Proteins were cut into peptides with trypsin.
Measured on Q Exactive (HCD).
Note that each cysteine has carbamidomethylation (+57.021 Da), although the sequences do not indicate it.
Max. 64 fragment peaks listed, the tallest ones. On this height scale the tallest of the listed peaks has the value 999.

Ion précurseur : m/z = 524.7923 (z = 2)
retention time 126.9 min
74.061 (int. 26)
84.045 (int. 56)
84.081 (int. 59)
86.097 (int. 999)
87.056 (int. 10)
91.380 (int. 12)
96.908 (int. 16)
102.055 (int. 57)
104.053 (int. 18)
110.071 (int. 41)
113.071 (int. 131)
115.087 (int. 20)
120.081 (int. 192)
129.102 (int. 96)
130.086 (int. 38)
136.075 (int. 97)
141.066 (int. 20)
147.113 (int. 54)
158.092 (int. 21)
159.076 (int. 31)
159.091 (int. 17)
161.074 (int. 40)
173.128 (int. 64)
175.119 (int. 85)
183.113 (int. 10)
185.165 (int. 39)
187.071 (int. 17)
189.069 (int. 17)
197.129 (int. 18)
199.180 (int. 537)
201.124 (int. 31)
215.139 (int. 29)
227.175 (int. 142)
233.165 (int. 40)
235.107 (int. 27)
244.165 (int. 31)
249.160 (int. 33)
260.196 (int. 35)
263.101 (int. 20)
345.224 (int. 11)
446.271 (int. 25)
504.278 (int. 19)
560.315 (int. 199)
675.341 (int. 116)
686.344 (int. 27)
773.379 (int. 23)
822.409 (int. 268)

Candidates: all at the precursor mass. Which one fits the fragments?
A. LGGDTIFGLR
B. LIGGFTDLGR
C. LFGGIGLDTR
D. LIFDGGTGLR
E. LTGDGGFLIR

LIFDGGTGLR, candidate D. The number of matched b and y ions is 2 for A, 4 for B, 2 for C, 7 for D and 2 for E.

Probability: 99%
What each peak is: 74.061 imm. T, 86.097 imm. L/I, 120.081 imm. F, 141.066 int. GT-H2O, 158.092 y1-NH3, 159.076 int. GT, 175.119 y1, 199.180 a2, 227.175 b2, 235.107 int. FD-CO, 263.101 int. FD, 345.224 y3, 446.271 y4, 560.315 y6, 675.341 y7, 686.344 b7-H2O, 822.409 y8